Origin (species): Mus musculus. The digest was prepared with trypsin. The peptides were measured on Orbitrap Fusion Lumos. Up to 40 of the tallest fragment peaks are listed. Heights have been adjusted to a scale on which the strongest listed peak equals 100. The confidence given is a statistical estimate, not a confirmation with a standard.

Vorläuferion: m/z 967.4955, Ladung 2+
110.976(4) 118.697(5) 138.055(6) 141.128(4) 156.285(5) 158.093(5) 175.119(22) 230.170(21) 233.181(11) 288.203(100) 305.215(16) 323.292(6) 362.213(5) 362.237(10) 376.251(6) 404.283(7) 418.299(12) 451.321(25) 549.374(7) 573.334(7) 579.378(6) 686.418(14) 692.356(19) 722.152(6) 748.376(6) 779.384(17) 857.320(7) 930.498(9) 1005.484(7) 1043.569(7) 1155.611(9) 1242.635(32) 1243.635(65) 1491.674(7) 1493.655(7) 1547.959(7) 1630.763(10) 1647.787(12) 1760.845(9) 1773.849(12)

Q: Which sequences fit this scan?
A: (tmtpro)-GSQDSPENELGLDLR, 99%

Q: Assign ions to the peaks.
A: 158.093 is y(1)-NH3, 175.119 is y(1), 288.203 is y(2), 305.215 is tag ion, 362.237 is b(1), 573.334 is y(5), 686.418 is y(6), 692.356 is b(4), 779.384 is b(5), 1005.484 is b(7), 1155.611 is y(10), 1242.635 is y(11)

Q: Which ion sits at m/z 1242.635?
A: The identity of the m/z 1242.635 peak is y(11): the last 11 residues (SPENELGLDLR), charge 1+.

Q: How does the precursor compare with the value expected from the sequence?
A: Computed m/z 967.4929, giving +2.6 ppm error.

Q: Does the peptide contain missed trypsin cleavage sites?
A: No site was missed.